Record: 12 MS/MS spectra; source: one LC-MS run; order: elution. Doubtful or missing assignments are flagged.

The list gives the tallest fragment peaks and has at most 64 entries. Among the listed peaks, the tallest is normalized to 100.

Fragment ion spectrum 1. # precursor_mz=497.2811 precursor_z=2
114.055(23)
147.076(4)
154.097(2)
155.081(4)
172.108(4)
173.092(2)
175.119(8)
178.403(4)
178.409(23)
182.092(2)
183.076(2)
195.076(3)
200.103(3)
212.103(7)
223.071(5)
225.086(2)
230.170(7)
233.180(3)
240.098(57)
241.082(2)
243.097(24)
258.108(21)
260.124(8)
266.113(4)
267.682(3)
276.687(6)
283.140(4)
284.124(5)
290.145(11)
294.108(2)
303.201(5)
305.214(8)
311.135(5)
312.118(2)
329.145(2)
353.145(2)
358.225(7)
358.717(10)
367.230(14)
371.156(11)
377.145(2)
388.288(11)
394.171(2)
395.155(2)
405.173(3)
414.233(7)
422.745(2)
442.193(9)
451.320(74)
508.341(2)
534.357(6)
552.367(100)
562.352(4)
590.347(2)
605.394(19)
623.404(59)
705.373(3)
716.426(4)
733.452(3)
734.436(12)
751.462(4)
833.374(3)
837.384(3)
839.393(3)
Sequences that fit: no peptide assigned

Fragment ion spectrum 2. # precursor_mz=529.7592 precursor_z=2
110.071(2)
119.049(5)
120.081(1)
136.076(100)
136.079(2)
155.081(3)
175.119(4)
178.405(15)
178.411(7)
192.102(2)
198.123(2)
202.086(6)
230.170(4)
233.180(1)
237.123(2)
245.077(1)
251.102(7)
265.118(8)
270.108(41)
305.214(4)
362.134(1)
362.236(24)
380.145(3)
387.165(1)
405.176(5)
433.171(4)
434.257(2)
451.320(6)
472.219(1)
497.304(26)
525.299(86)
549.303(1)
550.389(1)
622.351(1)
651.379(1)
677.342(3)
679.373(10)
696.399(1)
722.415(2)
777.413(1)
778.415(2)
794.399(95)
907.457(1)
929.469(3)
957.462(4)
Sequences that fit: not identified

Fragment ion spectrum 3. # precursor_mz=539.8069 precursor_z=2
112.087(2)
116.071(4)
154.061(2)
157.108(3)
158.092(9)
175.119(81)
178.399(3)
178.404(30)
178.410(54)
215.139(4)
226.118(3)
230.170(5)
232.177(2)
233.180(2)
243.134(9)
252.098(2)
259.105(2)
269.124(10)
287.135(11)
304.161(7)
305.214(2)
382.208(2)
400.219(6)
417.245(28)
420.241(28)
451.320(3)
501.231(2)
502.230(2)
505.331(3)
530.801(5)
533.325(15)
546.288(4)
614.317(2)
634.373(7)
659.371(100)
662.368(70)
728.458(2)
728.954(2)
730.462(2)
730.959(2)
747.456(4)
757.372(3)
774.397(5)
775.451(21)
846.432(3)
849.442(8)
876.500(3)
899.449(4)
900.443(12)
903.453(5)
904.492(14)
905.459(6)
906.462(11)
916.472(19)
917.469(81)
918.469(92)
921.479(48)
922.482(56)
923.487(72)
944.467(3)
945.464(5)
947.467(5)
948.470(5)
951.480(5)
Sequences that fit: unknown

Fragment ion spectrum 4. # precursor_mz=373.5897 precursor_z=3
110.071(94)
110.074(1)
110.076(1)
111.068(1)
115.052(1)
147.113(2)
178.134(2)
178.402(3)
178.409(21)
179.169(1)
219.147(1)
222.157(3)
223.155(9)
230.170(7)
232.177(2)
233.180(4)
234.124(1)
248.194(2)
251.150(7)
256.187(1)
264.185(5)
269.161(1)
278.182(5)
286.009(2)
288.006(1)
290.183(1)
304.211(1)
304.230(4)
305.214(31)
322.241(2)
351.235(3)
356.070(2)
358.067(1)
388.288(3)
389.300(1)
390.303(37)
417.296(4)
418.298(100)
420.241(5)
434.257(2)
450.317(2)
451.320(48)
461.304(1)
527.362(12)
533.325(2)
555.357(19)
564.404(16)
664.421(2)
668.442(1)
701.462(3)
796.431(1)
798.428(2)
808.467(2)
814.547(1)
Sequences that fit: unknown

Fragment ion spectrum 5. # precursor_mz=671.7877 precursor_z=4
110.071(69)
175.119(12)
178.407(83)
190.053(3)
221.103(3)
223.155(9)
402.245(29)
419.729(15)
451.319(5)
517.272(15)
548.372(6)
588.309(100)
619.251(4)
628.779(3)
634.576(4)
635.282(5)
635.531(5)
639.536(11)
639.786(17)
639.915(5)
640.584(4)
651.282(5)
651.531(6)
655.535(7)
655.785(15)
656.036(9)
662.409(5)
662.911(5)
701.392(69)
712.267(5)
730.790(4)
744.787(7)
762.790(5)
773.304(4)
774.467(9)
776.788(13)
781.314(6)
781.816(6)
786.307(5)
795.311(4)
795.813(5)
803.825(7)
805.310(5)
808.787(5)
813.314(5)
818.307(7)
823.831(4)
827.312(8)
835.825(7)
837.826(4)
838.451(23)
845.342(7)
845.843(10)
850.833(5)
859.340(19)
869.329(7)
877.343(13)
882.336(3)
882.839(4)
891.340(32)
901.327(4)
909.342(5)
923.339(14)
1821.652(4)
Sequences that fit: unassigned

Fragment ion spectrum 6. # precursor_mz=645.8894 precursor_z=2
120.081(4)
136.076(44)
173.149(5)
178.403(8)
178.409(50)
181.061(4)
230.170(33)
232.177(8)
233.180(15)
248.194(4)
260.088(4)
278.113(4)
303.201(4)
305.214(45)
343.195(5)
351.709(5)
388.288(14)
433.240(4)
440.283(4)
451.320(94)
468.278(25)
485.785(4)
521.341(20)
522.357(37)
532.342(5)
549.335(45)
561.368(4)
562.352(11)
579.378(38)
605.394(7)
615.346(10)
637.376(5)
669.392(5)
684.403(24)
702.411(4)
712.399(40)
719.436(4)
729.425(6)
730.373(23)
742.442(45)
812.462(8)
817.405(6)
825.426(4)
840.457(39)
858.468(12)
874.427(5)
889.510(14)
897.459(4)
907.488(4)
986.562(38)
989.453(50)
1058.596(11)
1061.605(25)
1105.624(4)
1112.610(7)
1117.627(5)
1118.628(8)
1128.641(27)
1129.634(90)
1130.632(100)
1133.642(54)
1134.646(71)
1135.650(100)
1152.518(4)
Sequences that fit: no reliable match
Seems to contain ions of: (+304.21)-YFDSGDYNM(+15.99)AK(+304.21) [z=3] - 451.320 y1, 522.357 y2, 615.346 b2, 669.392 y3, 730.373 b3, 817.405 b4, 874.427 b5, 989.453 b6, 1152.518 b7

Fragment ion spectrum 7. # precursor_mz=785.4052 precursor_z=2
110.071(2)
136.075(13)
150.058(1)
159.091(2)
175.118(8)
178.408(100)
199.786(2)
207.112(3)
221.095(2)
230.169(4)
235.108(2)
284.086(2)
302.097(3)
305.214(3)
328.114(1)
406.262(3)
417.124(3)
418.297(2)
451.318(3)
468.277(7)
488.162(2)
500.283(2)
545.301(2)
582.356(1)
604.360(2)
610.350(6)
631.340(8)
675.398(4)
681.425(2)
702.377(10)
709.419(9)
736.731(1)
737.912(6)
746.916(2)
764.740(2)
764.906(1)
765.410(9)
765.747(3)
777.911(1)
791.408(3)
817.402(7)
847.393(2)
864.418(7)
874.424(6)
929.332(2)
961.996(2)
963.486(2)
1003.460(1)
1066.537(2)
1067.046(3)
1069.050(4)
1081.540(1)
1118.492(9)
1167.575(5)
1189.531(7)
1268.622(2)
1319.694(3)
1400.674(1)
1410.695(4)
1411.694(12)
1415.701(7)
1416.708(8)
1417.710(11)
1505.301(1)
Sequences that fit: none found

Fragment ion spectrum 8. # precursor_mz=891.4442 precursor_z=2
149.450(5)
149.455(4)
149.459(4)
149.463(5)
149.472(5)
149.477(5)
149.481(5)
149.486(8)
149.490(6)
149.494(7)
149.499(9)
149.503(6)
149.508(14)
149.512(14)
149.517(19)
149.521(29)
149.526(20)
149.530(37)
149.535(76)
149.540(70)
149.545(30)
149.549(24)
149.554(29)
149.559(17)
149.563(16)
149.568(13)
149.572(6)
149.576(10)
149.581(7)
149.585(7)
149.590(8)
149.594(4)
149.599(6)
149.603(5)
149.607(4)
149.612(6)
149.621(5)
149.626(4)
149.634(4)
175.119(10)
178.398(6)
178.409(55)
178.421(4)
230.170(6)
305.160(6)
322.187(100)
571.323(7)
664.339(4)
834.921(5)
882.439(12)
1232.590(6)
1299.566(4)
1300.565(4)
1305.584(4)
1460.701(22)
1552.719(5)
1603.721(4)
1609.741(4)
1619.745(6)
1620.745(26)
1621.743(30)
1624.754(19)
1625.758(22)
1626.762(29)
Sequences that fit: unassigned

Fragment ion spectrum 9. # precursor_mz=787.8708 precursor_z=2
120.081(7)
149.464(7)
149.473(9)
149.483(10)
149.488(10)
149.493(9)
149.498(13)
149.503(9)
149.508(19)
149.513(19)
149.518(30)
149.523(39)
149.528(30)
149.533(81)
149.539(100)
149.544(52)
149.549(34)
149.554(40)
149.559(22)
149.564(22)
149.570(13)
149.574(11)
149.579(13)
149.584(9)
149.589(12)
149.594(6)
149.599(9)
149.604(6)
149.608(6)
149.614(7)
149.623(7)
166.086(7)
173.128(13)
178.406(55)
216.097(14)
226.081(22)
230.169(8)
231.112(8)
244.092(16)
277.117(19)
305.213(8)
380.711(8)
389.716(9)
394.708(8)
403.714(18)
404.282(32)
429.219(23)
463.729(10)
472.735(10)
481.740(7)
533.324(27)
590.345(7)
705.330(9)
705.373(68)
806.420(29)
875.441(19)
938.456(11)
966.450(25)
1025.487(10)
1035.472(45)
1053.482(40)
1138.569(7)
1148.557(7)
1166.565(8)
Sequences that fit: none found

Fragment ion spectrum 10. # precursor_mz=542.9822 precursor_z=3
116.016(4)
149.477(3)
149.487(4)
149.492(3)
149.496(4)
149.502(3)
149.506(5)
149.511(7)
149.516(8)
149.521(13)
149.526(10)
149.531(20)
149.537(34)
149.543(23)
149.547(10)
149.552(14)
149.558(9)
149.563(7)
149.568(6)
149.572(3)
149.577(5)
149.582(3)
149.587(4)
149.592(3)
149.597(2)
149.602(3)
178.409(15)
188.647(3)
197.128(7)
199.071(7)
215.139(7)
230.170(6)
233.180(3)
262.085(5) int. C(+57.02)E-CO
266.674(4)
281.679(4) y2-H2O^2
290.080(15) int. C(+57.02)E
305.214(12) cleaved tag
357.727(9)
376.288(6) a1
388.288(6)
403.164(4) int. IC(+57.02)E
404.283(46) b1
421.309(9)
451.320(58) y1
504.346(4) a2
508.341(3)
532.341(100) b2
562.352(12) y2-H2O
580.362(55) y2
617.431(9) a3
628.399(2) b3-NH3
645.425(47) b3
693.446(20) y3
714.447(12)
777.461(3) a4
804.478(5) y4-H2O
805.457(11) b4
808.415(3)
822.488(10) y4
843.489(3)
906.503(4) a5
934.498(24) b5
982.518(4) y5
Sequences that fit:
1) (+304.21)-VQIC(+57.02)ELEK(+304.21) | fairly confident

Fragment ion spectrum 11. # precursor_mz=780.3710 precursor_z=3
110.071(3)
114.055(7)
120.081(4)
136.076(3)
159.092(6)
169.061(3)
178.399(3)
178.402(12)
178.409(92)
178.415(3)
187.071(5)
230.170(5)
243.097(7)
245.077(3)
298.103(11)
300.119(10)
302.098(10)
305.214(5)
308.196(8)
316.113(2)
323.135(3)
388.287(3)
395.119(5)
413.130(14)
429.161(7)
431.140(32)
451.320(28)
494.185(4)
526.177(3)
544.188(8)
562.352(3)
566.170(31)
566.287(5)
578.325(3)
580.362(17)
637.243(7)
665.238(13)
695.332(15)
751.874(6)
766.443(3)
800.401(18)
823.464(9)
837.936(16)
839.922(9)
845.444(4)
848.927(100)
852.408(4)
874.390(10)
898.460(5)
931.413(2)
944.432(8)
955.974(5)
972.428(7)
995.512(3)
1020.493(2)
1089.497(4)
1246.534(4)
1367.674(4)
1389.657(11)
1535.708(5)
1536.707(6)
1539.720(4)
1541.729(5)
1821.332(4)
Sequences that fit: unassigned

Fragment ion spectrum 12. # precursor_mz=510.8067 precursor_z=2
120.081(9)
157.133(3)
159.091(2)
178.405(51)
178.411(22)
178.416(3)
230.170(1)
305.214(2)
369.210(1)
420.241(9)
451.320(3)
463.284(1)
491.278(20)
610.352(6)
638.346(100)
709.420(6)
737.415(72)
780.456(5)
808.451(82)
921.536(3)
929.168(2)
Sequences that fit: no peptide assigned

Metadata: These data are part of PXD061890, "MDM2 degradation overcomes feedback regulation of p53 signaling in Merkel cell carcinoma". The specimen is from Homo sapiens. The digest was prepared with trypsin. These are HCD spectra acquired on Orbitrap Fusion Lumos.